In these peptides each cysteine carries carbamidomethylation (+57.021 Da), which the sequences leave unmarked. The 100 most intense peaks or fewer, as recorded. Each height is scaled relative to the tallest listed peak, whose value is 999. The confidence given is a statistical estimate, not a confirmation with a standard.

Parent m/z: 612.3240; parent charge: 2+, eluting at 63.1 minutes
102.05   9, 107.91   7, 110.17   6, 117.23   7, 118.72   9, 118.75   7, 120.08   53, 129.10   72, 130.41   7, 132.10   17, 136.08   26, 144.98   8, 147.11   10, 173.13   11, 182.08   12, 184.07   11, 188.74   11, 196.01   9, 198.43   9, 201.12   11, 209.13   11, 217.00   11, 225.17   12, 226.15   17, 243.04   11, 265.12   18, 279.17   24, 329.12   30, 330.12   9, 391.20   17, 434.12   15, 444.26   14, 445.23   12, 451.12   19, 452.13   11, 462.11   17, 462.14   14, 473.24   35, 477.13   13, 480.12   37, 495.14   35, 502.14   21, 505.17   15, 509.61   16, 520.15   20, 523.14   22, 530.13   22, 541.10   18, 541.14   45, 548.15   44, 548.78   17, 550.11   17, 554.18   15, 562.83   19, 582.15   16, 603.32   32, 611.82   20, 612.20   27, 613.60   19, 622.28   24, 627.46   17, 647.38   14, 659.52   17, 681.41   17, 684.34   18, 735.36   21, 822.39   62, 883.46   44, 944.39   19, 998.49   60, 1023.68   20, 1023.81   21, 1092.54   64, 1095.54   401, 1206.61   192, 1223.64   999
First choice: KPDSDRFVFL
Conf.: 99%
PTMs: none
Calculated mass: 1222.6346 Da
Mass error: -1.0 ppm
Bonds covered: 6 of 9
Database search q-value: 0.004
Explained peaks: [(120.08, "immonium F"), (132.10, "y1"), (209.13, "b2-17"), (226.15, "b2"), (279.17, "y2"), (473.24, "b8^2"), (603.32, "prec-18^2"), (681.41, "y5"), (883.46, "y7"), (998.49, "y8"), (1092.54, "b9"), (1095.54, "y9"), (1223.64, "prec")]

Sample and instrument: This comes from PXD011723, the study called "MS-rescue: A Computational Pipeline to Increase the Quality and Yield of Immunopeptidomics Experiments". The sample derives from Homo sapiens. Sample details: strain: Jurkat; material: cells; health: T-cell acute lymphoblastic leukemia; treatment: lysis with Triton X-100; dose: 0.113% (w/v); detergent concentration: high relative to critical micelle concentration; extract: HLA class I immunoprecipitation (W6/32); fraction: pooled odd fractions. Was there a digestion step? No, the peptides were measured without protease treatment. Spectra from Orbitrap Fusion Lumos.